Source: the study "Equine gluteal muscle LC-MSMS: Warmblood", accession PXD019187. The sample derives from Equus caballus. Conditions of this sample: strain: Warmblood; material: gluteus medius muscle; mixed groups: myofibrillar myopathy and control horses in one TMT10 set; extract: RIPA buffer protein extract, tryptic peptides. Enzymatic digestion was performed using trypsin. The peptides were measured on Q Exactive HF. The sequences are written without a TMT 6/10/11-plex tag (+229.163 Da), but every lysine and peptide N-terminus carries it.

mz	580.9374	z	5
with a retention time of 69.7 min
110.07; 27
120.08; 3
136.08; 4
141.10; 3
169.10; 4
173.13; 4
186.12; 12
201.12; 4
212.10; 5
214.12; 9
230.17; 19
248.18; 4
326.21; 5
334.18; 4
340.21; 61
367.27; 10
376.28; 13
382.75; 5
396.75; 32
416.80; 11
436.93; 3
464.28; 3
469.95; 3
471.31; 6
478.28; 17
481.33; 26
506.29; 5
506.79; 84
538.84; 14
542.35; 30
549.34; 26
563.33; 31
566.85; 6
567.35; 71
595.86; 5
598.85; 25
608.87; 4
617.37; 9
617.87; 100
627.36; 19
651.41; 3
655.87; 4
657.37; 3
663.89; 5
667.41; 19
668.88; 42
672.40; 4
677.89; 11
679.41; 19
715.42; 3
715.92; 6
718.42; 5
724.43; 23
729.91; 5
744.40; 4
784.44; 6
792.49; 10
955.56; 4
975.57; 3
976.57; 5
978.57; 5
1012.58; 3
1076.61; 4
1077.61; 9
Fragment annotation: 376.28 -> y1 +K; 367.27 -> y2++ +K; 416.80 -> y3++ +V; 481.33 -> y4++ +E; 538.84 -> y5++ +D; 567.35 -> y6++ +G; 617.87 -> y7++ +T; 667.41 -> y8++ +V; 724.43 -> y9++ +N; 471.31 -> b3 +AGL; 542.35 -> b4 +A; 679.41 -> b5 +H; 340.21 -> b5++; 792.49 -> b6 +L; 396.75 -> b6++; 955.56 -> b7 +Y; 478.28 -> b7++; 1012.58 -> b8 +G; 506.79 -> b8++; 563.33 -> b9++ +I; 598.85 -> b10++ +A; 627.36 -> b11++ +G; 677.89 -> b12++ +T; 784.44 -> b14++ +VN; 608.87 -> y7-H2O++; 715.42 -> y9-H2O++; 715.92 -> y9-NH3++; 668.88 -> b12-H2O++; 718.42 -> b13-H2O++; 651.41 -> a5; 173.13 -> internal-TV-CO; 186.12 -> internal-VN-CO; 201.12 -> internal-TV; 214.12 -> internal-VN; 334.18 -> internal-LYG; 110.07 -> Imm-H; 136.08 -> Imm-Y; 230.17 -> tag ion
Best hit: AGLAHLYGIAGTVNVTGDEVKK (confident)
Mods: only the fixed ones; Chemical formula: C122[13C]12H221N30[15N]3O37; Calculated monoisotopic mass: 2899.6740 Da; Precursor mass error: -8.0 ppm; Share of listed intensity explained: 85%; Cleavages seen: 19 of 21; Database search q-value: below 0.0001; Measured neutral mass: 2899.651 Da; Order not shown by the fragments: A1-L3